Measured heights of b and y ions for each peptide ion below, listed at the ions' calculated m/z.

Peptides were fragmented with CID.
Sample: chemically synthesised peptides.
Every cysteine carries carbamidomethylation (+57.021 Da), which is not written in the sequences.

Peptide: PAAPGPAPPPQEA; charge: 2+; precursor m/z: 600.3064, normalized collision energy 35
169.097	1	b2
219.098	1	y2
240.134	26	b3
337.187	1	b4
347.156	1	y3
394.208	3	b5
444.209	1	y4
491.261	1	b6
541.262	5	y5
562.298	100	b7
638.314	99	y6
659.351	4	b8
709.352	1	y7
756.404	1	b9
806.404	2	y8
863.426	1	y9
960.479	56	y10
981.515	3	b11
1031.516	1	y11
1102.553	1	y12

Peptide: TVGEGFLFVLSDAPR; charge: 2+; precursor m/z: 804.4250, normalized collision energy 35
258.145	1	b3
272.172	17	y2
343.209	29	y3
387.187	5	b4
444.209	1	b5
452.748	1	y8^2
458.236	25	y4
509.290	1	y9^2
545.268	92	y5
582.824	1	y10^2
591.277	9	b6
611.335	1	y11^2
658.352	79	y6
675.856	3	y12^2
704.361	78	b7
704.367	78	y13^2
753.901	3	y14^2
757.420	59	y7
851.430	12	b8
904.489	100	y8
950.498	26	b9
1017.573	63	y9
1063.582	22	b10
1150.614	10	b11
1164.641	14	y10
1221.663	33	y11
1265.641	16	b12
1336.678	20	b13
1350.705	3	y12
1407.727	21	y13
1433.731	1	b14
1506.795	1	y14

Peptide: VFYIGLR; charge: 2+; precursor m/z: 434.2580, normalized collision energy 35
175.119	2	y1
229.658	1	y4^2
247.144	32	b2
288.203	7	y2
311.190	3	y5^2
345.224	18	y3
384.724	1	y6^2
410.207	12	b3
458.309	15	y4
523.292	7	b4
580.313	4	b5
621.372	100	y5
693.397	2	b6
768.440	5	y6

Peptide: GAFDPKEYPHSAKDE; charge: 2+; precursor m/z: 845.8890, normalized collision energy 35
263.087	2	y2
276.134	1	b3
373.179	1	b7^2
391.161	7	b4
391.182	7	y3
392.185	1	y7^2
454.711	1	b8^2
462.219	3	y4
473.717	1	y8^2
488.214	1	b5
503.237	1	b9^2
538.238	1	y9^2
549.251	5	y5
571.767	2	b10^2
602.286	1	y10^2
615.283	3	b11^2
616.309	1	b6
650.801	100	b12^2
650.812	100	y11^2
686.310	4	y6
708.326	3	y12^2
714.849	17	b13^2
745.352	5	b7
772.362	17	b14^2
781.860	6	y13^2
783.363	17	y7
817.378	1	y14^2
908.415	11	b8
946.427	9	y8
1005.468	1	b9
1075.469	7	y9
1142.526	7	b10
1203.564	1	y10
1229.559	4	b11
1300.596	20	b12
1300.617	20	y11
1415.644	1	y12
1562.712	1	y13

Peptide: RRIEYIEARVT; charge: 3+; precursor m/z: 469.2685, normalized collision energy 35
157.108	6	b2^2
188.121	1	y3^2
213.650	6	b3^2
219.134	3	y2
223.640	1	y4^2
278.172	86	b4^2
313.210	4	b2
344.703	2	y6^2
359.703	27	b5^2
375.235	4	y3
416.245	38	b6^2
426.235	2	y7^2
426.294	2	b3
446.272	86	y4
480.767	100	b7^2
490.756	1	y8^2
516.285	19	b8^2
555.336	2	b4
575.315	72	y5
594.336	4	b9^2
625.349	3	y10^2
688.399	20	y6
718.399	2	b5
831.484	1	b6
851.462	24	y7
960.526	1	b7
980.505	2	y8
1031.563	1	b8
1093.589	2	y9

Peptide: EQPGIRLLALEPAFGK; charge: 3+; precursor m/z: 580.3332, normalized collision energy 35
204.134	1	y2
258.108	5	b2
260.150	1	y5^2
324.671	1	y6^2
341.188	1	b6^2
351.203	1	y3
355.161	1	b3
381.213	2	y7^2
397.730	1	b7^2
412.183	1	b4
416.732	3	y8^2
422.240	1	y4
454.272	4	b8^2
473.274	1	y9^2
489.790	1	b9^2
519.293	19	y5
525.267	1	b5
529.816	1	y10^2
546.332	1	b10^2
607.866	25	y11^2
610.854	2	b11^2
648.335	10	y6
659.380	1	b12^2
664.408	1	y12^2
692.919	2	y13^2
694.898	1	b13^2
741.446	100	y14^2
761.419	10	y7
768.433	1	b14^2
794.452	1	b7
796.943	1	b15^2
805.475	1	y15^2
832.456	17	y8
907.536	1	b8
945.540	1	y9
978.573	1	b9
1058.625	1	y10
1091.657	1	b10
1220.700	1	b11

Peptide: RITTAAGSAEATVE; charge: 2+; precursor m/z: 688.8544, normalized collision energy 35
247.129	31	y2
270.192	6	b2
348.177	18	y3
371.240	11	b3
415.230	3	b9^2
419.214	20	y4
472.288	15	b4
479.751	24	b10^2
515.270	31	b11^2
543.325	47	b5
548.256	37	y5
565.794	69	b12^2
614.362	54	b6
615.328	79	b13^2
619.293	17	y6
671.383	38	b7
706.325	3	y7
758.416	33	b8
763.347	20	y8
829.453	49	b9
834.384	24	y9
905.421	8	y10
958.495	59	b10
1006.469	6	y11
1029.532	84	b11
1107.516	4	y12
1130.580	100	b12
1220.600	1	y13
1229.648	12	b13